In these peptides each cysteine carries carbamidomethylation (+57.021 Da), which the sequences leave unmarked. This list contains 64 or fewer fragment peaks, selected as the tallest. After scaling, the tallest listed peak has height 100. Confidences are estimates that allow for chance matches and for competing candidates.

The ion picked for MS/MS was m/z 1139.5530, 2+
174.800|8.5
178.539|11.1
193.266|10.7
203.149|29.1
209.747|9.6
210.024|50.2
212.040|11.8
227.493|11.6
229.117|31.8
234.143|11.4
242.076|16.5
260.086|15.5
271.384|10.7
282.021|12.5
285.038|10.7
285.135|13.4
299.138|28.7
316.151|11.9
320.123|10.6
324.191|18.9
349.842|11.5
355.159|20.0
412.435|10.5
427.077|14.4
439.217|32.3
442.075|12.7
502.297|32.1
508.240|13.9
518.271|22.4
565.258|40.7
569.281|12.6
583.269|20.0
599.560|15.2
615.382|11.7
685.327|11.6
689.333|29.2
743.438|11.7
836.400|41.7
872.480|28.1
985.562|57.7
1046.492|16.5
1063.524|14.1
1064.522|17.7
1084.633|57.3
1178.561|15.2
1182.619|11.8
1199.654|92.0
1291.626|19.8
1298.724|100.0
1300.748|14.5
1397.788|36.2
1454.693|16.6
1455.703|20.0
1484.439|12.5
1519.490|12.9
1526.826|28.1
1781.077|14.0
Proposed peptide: [Gln->pyro-Glu]-QVIDSGIQYLDNIFGNHFSK
Confidence: firm
Modifications: cyclisation to pyroglutamate on the N-terminus
Theoretical neutral mass: 2277.1066 Da
Mass error: -6.6 ppm
Share of listed intensity explained: 31%
Backbone bonds with an ion: 11 of 19
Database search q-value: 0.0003
Taxon: Flavobacterium johnsoniae
Peak annotations:
y2 234.143
internal-DSG-H2O 242.076
internal-DSG 260.086
internal-IDS 316.151
b3 324.191
b4 439.217
b5-H2O 508.240
y4 518.271
b6-H2O 565.258
b6 583.269
y6 689.333
y7 836.400
y9-NH3 1046.492
y9 1063.524
y9 M+1 1064.522
y10 1178.561
y11 1291.626
y12 1454.693
y12 M+1 1455.703

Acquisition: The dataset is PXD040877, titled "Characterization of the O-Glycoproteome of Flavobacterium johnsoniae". The biological material was derived from Flavobacterium johnsoniae UW101. Sample conditions: strain: UW101; material: soluble fraction; extract: SDS-PAGE gel bands, trypsin digest. Protease: trypsin. Data acquired on Orbitrap Fusion Lumos.